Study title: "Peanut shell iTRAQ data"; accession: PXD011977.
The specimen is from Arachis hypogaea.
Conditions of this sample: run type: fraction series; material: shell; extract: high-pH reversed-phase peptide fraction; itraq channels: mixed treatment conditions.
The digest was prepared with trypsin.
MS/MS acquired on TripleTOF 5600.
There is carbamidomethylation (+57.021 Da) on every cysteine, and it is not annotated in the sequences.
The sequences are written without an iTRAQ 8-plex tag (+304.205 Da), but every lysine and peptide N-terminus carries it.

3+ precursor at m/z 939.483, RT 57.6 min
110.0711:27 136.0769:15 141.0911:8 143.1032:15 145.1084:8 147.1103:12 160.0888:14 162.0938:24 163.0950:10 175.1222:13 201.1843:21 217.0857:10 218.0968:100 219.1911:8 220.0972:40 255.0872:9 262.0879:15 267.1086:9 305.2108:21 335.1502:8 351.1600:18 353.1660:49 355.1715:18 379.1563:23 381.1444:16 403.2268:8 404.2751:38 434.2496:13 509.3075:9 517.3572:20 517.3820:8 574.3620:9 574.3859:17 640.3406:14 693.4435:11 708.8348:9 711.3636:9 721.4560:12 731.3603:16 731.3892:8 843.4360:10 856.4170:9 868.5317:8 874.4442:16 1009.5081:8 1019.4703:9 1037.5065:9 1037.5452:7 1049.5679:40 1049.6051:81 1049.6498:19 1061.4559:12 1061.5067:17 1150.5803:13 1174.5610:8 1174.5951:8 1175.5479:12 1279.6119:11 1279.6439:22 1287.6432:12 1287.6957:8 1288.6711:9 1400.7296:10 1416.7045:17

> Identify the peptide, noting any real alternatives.
GFMFSYLEHILLSQDQAEVER - very strong, 99%

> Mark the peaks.
ion	m/z
H immonium	110.0711
Y immonium	136.0769
y1	175.1222
whole tag	305.2108
y3	403.2268
b2	509.3075
b3	640.3406
y6	731.3603
b5-H2O	856.4170
b5	874.4442
a6	1009.5081
b6	1037.5065
y9	1061.5067
b7	1150.5803
y10	1174.5610
b8	1279.6439
y11	1287.6432
y12	1400.7296
b9	1416.7045

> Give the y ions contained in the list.
y1, y3, y6, y9, y10, y11 and y12.

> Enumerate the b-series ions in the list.
b2, b3, b5, b6, b7, b8 and b9.

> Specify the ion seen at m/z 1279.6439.
Ion: b8. m/z: 1279.6439. Corresponds to the first 8 residues (GFMFSYLE), charge 1+.

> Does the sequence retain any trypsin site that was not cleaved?
Zero missed sites.